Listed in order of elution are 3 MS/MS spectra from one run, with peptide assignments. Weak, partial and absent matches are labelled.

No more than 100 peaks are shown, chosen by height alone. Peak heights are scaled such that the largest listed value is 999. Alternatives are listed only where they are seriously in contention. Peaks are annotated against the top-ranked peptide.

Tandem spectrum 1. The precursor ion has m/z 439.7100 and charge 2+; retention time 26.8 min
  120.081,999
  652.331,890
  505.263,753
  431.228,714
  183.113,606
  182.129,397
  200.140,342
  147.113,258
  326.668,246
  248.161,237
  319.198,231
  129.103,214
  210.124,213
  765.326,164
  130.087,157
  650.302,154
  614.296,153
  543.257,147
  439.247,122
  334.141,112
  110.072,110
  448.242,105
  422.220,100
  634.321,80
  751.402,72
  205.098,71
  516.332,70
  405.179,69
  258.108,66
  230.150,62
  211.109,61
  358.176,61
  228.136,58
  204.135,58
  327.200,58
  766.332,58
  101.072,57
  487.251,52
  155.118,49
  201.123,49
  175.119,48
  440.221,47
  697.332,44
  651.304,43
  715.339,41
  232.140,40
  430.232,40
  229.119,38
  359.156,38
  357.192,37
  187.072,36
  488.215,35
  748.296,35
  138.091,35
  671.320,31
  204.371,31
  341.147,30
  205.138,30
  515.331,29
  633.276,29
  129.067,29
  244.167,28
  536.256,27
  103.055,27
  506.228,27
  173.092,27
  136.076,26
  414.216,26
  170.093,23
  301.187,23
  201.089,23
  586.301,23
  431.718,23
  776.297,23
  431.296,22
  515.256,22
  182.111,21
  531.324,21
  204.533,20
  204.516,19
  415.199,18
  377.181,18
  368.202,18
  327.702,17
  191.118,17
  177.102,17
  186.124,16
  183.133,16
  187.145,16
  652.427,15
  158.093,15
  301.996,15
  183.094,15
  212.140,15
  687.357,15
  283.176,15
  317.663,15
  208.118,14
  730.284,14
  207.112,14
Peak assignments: 158.093 -> y1-17, 175.119 -> y1, 201.123 -> a2, 211.109 -> b2-18, 229.119 -> b2, 232.140 -> y2, 422.220 -> y3, 536.256 -> y4, 633.276 -> y5-17, 650.302 -> y5, 651.304 -> y5 isotope, 748.296 -> y6-17, 765.326 -> y6, 766.332 -> y6 isotope
Best hit: LDNNW[Trp->Kynurenin]GR [40%]

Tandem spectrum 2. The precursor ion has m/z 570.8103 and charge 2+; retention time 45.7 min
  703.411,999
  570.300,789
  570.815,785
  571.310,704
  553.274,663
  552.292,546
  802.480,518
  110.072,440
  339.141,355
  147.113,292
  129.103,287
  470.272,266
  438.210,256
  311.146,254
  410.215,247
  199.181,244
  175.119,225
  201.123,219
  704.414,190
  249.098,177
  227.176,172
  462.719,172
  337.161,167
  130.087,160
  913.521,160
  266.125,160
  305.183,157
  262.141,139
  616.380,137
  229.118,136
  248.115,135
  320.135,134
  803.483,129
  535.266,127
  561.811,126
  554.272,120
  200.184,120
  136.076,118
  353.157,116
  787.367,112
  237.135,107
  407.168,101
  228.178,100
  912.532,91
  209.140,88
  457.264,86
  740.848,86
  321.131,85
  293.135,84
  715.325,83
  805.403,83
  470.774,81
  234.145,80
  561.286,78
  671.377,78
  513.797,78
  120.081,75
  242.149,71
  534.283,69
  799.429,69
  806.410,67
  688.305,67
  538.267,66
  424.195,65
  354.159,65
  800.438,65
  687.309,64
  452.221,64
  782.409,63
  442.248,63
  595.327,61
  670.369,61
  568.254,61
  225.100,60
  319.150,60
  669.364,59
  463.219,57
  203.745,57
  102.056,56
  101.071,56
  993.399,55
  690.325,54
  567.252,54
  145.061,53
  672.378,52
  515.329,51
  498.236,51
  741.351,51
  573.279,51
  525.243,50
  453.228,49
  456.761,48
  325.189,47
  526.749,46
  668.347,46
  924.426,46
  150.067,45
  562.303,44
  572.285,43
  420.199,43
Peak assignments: 110.072 -> Imm-H, 175.119 -> y1, 242.149 -> int AAV, 311.146 -> a4, 321.131 -> b4-18, 339.141 -> b4, 410.215 -> a5, 420.199 -> b5-18, 438.210 -> b5, 470.272 -> y9^2+, 470.774 -> y9^2+ isotope, 515.329 -> y5, 525.243 -> b6, 561.811 -> p-18^2+, 562.303 -> p-17^2+, 570.815 -> p^2+, 616.380 -> y6, 703.411 -> y7, 704.414 -> y7 isotope, 802.480 -> y8, 803.483 -> y8 isotope
Best hit: GGSHVSTAAVVR [99%]
Modifications: none; Mass error: +1.2 ppm

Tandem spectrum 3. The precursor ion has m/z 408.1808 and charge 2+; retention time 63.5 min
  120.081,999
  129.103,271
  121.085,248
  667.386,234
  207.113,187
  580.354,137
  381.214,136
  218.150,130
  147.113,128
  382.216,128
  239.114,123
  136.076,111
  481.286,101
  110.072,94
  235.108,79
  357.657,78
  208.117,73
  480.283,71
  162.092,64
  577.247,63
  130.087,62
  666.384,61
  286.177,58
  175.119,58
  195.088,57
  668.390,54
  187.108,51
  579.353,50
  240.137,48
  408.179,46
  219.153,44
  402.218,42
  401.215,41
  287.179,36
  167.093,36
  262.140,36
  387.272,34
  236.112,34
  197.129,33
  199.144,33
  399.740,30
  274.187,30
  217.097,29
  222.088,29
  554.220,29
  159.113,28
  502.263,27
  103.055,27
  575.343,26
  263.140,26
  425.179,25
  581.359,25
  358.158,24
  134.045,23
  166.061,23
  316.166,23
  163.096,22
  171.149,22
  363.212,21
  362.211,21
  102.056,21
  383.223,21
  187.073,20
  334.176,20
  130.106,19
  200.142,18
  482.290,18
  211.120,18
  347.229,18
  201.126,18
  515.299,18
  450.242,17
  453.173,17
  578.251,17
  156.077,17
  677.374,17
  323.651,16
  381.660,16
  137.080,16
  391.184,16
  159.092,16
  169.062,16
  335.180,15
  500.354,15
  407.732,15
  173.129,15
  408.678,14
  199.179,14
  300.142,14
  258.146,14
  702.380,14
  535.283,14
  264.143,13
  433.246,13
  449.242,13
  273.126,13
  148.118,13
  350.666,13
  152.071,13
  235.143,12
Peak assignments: 102.056 -> Imm-E, 110.072 -> Imm-H, 134.045 -> y1, 211.120 -> a2, 239.114 -> b2, 262.140 -> y2, 357.657 -> y6^2+, 358.158 -> y6^2+ isotope, 391.184 -> y3, 408.179 -> p^2+, 408.678 -> p^2+ isotope, 425.179 -> b4, 554.220 -> b5, 577.247 -> y5, 578.251 -> y5 isotope
Best hit: THGEEKD [75%]

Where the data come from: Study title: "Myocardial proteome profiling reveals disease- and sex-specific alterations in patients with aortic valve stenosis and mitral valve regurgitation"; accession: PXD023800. The sample was obtained from Homo sapiens. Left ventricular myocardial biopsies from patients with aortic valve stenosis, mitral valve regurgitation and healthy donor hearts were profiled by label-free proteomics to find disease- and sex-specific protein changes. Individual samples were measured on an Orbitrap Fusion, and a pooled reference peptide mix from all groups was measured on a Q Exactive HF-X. SDS lysis, bead homogenisation, SP3 clean-up, trypsin/LysC digestion, StageTips; pooled peptide reference; nanoLC C18 200-min gradient; Q Exactive HF-X Top20 DDA (reference) or Orbitrap Fusion (individual samples); label-free. Conditions of this sample: run type: pooled QC; method: Q Exactive HF-X, label-free data-dependent acquisition, unfractionated. Digest: trypsin. Precursor fragmentation: HCD.